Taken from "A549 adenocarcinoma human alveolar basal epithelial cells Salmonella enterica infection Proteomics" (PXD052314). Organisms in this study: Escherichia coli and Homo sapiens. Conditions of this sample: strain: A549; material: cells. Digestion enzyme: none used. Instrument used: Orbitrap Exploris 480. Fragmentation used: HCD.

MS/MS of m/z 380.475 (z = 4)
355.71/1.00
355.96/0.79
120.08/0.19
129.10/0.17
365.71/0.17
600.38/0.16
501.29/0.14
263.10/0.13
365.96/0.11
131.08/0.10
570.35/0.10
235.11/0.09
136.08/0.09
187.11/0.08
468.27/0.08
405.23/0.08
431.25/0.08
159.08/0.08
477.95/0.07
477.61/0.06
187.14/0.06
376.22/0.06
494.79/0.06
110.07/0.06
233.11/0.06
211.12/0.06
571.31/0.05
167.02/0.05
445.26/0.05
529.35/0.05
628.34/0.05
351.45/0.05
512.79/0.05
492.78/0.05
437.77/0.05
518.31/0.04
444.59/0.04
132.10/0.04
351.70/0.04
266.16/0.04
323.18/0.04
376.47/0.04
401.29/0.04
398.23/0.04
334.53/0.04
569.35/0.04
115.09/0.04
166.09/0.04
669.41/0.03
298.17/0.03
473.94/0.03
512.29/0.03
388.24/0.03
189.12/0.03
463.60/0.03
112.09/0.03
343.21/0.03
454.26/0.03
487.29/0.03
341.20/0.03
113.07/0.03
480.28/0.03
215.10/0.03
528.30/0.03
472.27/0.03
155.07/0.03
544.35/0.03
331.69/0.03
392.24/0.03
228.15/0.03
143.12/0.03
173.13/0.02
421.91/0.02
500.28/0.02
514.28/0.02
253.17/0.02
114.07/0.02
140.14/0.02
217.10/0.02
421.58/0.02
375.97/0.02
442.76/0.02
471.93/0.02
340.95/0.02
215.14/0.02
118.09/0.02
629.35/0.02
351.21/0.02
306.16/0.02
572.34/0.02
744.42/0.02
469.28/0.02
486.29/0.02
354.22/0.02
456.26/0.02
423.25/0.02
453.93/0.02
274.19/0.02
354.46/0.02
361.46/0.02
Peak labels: 118.09 = y1 | 274.19 = y2 | 405.23 = y3 | 518.31 = y4 | 437.77 = y7++ | 494.79 = y8++ | 431.25 = y10+++ | 228.15 = b2 | 266.16 = b4++ | 323.18 = b5++ | 423.25 = b7++ | 501.29 = b8++ | 334.53 = b8+++ | 744.42 = y6-NH3 | 211.12 = b2-NH3 | 514.28 = b4-NH3 | 628.34 = b5-NH3 | 492.78 = b8-NH3++ | 375.97 = precursor-H2O++++ | 376.22 = precursor-NH3++++ | 112.09 = immonium R-NH3 | 120.08 = immonium F | 376.47 = precursor-NH3++++ iso1
Peptide: ARFRNISRIMRV
Probability correct: 99%
PTMs: none; Molecular formula: C65H115N25O15S; Theoretical neutral mass: 1517.8725 Da; Intensity explained: 19%; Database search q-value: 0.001; Species: Homo sapiens